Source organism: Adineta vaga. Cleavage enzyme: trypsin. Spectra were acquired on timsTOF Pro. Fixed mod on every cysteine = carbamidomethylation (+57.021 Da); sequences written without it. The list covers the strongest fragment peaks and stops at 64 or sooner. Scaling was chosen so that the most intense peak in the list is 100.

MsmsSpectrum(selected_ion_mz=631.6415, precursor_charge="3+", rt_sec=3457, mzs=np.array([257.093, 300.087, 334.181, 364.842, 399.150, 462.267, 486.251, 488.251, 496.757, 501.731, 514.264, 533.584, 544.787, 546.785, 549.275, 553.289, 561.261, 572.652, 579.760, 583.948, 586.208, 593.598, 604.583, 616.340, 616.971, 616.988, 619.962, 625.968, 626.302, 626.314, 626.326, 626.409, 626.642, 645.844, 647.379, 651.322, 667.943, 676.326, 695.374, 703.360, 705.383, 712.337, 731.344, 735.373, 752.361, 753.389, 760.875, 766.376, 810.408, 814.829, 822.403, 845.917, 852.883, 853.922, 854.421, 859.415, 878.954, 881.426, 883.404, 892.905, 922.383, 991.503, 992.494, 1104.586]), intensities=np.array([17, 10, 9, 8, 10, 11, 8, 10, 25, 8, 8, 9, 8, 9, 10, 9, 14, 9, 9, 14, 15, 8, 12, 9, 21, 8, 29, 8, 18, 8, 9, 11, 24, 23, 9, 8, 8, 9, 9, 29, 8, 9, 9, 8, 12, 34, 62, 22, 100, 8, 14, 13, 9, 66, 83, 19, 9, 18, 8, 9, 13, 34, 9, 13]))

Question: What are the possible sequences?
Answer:
1. WSVDDSVIHTQYSSLR (almost certain, 99%)

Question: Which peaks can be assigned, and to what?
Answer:
ion	m/z
y4	462.267
y6	753.389
y8	991.503
y9	1104.586
y11++	645.844
y12++	703.360
y13++	760.875
y14++	810.408
y15++	853.922
y6-H2O	735.373
y13-NH3++	752.361
precursor-NH3+++	625.968
precursor-NH3+++ 13C	626.302
y15++ 13C	854.421

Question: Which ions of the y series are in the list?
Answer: y4, y6, y8, y9, y11, y12, y13, y14 and y15.

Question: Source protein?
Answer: 4-hydroxyphenylpyruvate dioxygenase (EDS130_LOCUS16834, A0A814JL91, Adineta ricciae), residues 245 to 260; it is shared, with other genes numbering 7.